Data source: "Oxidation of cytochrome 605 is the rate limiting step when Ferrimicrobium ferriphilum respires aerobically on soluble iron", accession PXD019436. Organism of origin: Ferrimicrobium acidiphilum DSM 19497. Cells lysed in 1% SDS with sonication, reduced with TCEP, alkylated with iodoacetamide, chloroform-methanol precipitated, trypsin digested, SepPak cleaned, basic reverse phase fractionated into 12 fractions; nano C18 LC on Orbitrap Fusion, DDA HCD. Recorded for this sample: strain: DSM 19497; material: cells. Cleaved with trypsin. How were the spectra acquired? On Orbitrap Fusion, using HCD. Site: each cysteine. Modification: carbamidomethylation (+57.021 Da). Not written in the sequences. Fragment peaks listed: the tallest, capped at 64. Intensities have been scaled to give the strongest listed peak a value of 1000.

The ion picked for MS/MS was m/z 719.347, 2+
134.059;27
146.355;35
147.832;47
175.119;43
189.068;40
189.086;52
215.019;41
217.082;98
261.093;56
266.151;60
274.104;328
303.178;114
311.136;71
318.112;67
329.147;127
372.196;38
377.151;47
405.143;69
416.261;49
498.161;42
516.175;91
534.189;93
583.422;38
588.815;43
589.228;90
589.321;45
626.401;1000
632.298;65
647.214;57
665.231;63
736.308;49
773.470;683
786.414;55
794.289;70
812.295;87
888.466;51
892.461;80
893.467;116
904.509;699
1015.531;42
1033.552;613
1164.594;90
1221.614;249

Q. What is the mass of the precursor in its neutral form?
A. Neutral mass = 2 × (m/z − 1.00728) = 1436.679 Da.

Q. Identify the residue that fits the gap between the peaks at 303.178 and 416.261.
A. The residue matching the gap of 113.083 is leucine or isoleucine (L/I), residue mass 113.084.

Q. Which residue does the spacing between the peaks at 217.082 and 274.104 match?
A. Difference 57.022, in line with glycine (G) (residue mass 57.021).

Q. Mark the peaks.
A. 175.12 -> y1 +R, 303.18 -> y2 +Q, 416.26 -> y3 +I, 626.40 -> y5 +PL, 773.47 -> y6 +F, 904.51 -> y7 +M, 1033.55 -> y8 +E, 1164.59 -> y9 +M, 1221.61 -> y10 +G, 217.08 -> b2 +TD, 274.10 -> b3 +G, 405.14 -> b4 +M, 534.19 -> b5 +E, 665.23 -> b6 +M, 812.30 -> b7 +F, 1015.53 -> y8-H2O, 516.18 -> b5-H2O, 647.21 -> b6-H2O, 794.29 -> b7-H2O, 189.09 -> a2, 377.15 -> a4, 189.07 -> int. GM, 261.09 -> int. ME, 318.11 -> int. GME

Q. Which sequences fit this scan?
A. TDGMEMFPLIQR
P(correct): 99%
Lower-ranked matches: none

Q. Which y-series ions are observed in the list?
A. y1, y2, y3, y5, y6, y7, y8, y9 and y10.

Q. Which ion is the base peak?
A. The peak at m/z 626.401 is the ion y5, which here means the last 5 residues (PLIQR), charge 1+.